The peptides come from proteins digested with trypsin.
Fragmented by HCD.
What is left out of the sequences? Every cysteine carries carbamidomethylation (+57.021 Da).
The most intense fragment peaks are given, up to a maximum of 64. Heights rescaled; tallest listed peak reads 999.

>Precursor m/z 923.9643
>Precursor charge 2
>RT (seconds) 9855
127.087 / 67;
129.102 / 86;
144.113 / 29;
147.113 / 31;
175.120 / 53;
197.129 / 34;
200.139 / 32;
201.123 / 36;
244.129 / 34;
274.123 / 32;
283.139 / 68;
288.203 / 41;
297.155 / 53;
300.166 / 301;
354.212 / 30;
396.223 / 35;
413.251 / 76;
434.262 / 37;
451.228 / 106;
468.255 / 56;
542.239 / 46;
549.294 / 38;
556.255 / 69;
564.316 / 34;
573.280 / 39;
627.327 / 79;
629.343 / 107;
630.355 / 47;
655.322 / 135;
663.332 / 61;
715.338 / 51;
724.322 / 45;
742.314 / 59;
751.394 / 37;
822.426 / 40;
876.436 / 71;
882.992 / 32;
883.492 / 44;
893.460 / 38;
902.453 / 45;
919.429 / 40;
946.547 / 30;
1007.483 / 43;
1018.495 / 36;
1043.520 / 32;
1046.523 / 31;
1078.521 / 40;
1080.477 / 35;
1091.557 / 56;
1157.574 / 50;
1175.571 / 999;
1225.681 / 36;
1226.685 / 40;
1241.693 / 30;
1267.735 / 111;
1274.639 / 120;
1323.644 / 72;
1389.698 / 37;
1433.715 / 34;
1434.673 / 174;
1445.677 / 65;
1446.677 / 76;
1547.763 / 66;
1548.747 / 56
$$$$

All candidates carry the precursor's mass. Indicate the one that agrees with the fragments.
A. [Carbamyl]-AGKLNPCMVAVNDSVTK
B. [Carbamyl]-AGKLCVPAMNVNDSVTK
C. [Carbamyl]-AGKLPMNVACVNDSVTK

B ([Carbamyl]-AGKLCVPAMNVNDSVTK).

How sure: almost certain
Identified fragments:
y1 147.113
y4 434.262
y5 549.294
y6 663.332
y8 876.436
y9 1007.483
y10 1078.521
y11 1175.571
y12 1274.639
y13 1434.673
y14 1547.763
b3 300.166
b4 413.251
b5 573.280
y1-H2O 129.102
y11-H2O 1157.574
b3-NH3 283.139
b4-NH3 396.223
b5-NH3 556.255
b6-NH3 655.322
b7-H2O 751.394
b8-H2O 822.426
internal-VP 197.129
internal-VT 201.123
internal-LC 274.123